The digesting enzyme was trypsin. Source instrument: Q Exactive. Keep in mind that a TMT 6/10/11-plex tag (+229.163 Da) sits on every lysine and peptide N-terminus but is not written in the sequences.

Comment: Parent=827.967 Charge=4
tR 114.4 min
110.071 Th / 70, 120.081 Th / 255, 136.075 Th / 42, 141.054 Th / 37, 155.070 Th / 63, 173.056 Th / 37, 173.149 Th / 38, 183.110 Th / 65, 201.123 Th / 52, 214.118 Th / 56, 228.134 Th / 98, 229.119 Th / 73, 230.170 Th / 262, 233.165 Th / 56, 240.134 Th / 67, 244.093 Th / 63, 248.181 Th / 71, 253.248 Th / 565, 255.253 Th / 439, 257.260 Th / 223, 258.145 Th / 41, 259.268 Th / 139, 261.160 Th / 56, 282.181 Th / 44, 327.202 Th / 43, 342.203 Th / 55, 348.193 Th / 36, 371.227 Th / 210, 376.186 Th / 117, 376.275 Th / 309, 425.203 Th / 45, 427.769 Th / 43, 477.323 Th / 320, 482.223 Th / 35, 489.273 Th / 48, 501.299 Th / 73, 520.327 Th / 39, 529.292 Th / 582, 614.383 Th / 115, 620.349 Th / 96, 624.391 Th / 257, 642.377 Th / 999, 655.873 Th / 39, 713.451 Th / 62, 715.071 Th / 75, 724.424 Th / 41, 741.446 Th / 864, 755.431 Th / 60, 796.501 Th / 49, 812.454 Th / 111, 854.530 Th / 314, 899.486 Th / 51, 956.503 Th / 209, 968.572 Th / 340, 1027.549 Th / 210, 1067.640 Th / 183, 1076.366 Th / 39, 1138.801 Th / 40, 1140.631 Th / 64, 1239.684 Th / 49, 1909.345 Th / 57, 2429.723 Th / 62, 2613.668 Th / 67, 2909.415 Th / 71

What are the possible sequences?
ANNLVLNVDGAIGSLFLDLLAGSGMFTK [99%]

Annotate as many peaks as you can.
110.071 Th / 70 unknown, 120.081 Th / 255 imm. F, 136.075 Th / 42 unknown, 141.054 Th / 37 unknown, 155.070 Th / 63 unknown, 173.056 Th / 37 int. DG, 173.149 Th / 38 unknown, 183.110 Th / 65 unknown, 201.123 Th / 52 int. SL, 214.118 Th / 56 int. NV, 228.134 Th / 98 int. NL, 229.119 Th / 73 int. LD, 230.170 Th / 262 cleaved tag, 233.165 Th / 56 int. LF-CO, 240.134 Th / 67 int. IGS-H2O, 244.093 Th / 63 int. DGA, 248.181 Th / 71 unknown, 253.248 Th / 565 unknown, 255.253 Th / 439 unknown, 257.260 Th / 223 unknown, 258.145 Th / 41 int. IGS, 259.268 Th / 139 unknown, 261.160 Th / 56 int. LF, 282.181 Th / 44 unknown, 327.202 Th / 43 int. NLV, 342.203 Th / 55 int. LDL, 348.193 Th / 36 int. SLF, 371.227 Th / 210 int. IGSL, 376.186 Th / 117 int. FLD, 376.275 Th / 309 y1, 425.203 Th / 45 unknown, 427.769 Th / 43 unknown, 477.323 Th / 320 y2, 482.223 Th / 35 unknown, 489.273 Th / 48 int. LFLD, 501.299 Th / 73 a3, 520.327 Th / 39 unknown, 529.292 Th / 582 b3, 614.383 Th / 115 a4, 620.349 Th / 96 unknown, 624.391 Th / 257 y3, 642.377 Th / 999 b4, 655.873 Th / 39 unknown, 713.451 Th / 62 a5, 715.071 Th / 75 unknown, 724.424 Th / 41 b5-NH3, 741.446 Th / 864 b5, 755.431 Th / 60 y4, 796.501 Th / 49 unknown, 812.454 Th / 111 y5, 854.530 Th / 314 b6, 899.486 Th / 51 y6, 956.503 Th / 209 y7, 968.572 Th / 340 b7, 1027.549 Th / 210 y8, 1067.640 Th / 183 b8, 1076.366 Th / 39 unknown, 1138.801 Th / 40 unknown, 1140.631 Th / 64 y9, 1239.684 Th / 49 b10, 1909.345 Th / 57 unknown, 2429.723 Th / 62 unknown, 2613.668 Th / 67 unknown, 2909.415 Th / 71 unknown

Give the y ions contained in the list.
y1, y2, y3, y4, y5, y6, y7, y8 and y9.

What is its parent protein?
ATP citrate synthase (KIW84_014433, A0A9D5BMQ5, Pisum sativum), residues 531 to 558.

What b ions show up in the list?
b3, b4, b5, b6, b7, b8 and b10.